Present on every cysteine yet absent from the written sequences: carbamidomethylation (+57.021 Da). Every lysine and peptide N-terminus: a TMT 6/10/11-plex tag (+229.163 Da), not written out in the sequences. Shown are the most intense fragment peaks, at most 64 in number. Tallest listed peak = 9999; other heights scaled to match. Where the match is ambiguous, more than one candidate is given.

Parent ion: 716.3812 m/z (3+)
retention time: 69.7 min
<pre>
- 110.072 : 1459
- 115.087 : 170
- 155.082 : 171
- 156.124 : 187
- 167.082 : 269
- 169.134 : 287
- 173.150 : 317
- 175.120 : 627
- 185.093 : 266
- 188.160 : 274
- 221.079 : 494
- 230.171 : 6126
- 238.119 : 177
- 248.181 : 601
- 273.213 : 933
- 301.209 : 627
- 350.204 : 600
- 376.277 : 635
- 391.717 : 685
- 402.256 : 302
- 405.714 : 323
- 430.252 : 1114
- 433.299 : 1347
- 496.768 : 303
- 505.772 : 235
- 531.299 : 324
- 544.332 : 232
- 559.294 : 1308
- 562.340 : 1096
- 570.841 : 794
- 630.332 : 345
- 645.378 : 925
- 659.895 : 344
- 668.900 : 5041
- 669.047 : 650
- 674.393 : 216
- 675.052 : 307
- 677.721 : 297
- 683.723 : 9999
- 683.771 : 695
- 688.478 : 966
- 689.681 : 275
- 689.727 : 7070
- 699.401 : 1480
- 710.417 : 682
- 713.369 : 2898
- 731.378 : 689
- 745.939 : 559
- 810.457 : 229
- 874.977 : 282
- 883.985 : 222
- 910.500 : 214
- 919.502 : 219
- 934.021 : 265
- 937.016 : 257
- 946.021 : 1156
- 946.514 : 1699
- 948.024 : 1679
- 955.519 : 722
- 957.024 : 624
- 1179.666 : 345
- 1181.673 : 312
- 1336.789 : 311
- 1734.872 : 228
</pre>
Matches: {"AEEAT[Phospho]PVTALRHEGK": 0.99}
PTMs: phosphorylation on T5
Precursor mass error: +1.3 ppm
Order not shown by the fragments: P6-V7, T8-R11
Interpreted peaks: 110.072 H immonium, 230.171 cleaved tag, 273.213 a1, 301.209 b1, 350.204 y4++, 376.277 y1, 402.256 a2, 430.252 b2, 433.299 y2, 531.299 a3, 544.332 y3-H2O, 559.294 b3, 562.340 y3, 570.841 y8++, 630.332 b4, 659.895 y10-H2O++, 668.900 y10++, 683.723 prec-H3PO4+++, 699.401 y4, 710.417 y11-H3PO4++, 713.369 b5-H3PO4, 745.939 y12-H3PO4++, 810.457 y13-H3PO4++, 874.977 y14-H3PO4++, 1336.789 y10

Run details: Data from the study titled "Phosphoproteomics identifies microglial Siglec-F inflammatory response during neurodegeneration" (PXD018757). Sample species: Mus musculus. Conditions of this sample: method: TMT labelled, phosphopeptide enrichment, LC-MS/MS. Protein cleavage by trypsin. The spectra were recorded with HCD fragmentation.